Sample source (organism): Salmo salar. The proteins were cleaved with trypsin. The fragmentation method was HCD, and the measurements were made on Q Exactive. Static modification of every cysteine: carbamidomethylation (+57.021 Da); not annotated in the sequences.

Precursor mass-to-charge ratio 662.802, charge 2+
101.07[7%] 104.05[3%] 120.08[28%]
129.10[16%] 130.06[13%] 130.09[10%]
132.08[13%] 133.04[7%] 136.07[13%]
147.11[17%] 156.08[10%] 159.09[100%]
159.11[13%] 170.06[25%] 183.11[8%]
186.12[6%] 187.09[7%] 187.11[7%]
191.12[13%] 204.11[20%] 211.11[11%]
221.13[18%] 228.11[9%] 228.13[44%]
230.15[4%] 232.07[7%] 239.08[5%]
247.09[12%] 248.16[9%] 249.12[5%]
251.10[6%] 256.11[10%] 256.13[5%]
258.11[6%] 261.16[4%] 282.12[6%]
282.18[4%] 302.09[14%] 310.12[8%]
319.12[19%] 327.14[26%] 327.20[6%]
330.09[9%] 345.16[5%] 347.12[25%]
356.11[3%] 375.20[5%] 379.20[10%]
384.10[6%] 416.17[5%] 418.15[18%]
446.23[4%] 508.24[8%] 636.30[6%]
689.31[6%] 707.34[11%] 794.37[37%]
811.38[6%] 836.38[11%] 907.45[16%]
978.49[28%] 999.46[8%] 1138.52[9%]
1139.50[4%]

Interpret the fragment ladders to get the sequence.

For precursor m/z 662.802 and charge 2+: neutral mass 1323.589 Da.

Reading from the C-terminal end, the y series starts at water plus a proton (19.018):
y1 147.11: +128.09 = K
y2 248.16: +101.05 = T
y3 379.20: +131.04 = M
y4 508.24: +129.04 = E
y5 636.30: +128.06 = Q
y6 707.34: +71.04 = A
y7 794.37: +87.03 = S
y8 907.45: +113.08 = L/I
y9 978.49: +71.04 = A
y10 1138.52: +160.03 = C(+57.02)
Remaining mass between the last y ion and MH+: 186.08 = W

Starting from a proton (1.007), the b series reads from the N-terminus:
b2 347.12: +346.11 = perhaps C(+57.02) + W (order unknown)
b3 418.15: +71.03 = A

The peptide that matches is WCAISAQEMTK, with a calculated mass of 1323.595 Da. These steps cannot tell L from I.

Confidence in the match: 99%
Peak identities: 101.07 imm. Q, 104.05 imm. M, 129.10 y1-H2O, 130.09 y1-NH3, 133.04 imm. C(cam), 147.11 y1, 159.09 imm. W, 230.15 y2-H2O, 232.07 int CA, 248.16 y2, 258.11 int QE, 319.12 a2, 345.16 int CAI, 347.12 b2, 379.20 y3, 416.17 int SAQE, 418.15 b3, 508.24 y4, 636.30 y5, 707.34 y6, 794.37 y7, 907.45 y8, 978.49 y9, 1138.52 y10